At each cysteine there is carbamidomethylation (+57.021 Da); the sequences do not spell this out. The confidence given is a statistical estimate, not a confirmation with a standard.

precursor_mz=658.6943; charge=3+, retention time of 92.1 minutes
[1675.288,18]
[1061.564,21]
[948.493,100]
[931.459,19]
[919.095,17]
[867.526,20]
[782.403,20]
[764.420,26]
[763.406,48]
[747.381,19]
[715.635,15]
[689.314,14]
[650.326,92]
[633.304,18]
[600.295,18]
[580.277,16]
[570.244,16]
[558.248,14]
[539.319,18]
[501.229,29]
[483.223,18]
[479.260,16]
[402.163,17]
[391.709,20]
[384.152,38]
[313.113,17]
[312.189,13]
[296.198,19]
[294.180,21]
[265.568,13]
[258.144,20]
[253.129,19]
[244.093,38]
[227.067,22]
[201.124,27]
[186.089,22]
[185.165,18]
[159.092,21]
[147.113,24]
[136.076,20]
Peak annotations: 147.11 y1, 186.09 GQ internal, 201.12 LS internal, 227.07 b2-NH3, 244.09 b2, 258.14 SAV internal, 294.18 y2, 313.11 b3-H2O, 384.15 b4-H2O, 402.16 b4, 479.26 y4, 483.22 b5-H2O, 501.23 b5, 600.30 b6, 633.30 y6-NH3, 650.33 y6, 763.41 y7, 782.40 b8-H2O, 931.46 y9-NH3, 948.49 y9, 1061.56 y10
Peptide call: DQSAVVLSLLGQLGNNAFK, 99%
PTMs: none
Calculated mass: 1973.0582 Da
Precursor mass error: +1.5 ppm
Bond coverage: 11 of 18
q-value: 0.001

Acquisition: Proteolytic enzyme: trypsin. Fragmentation type: HCD.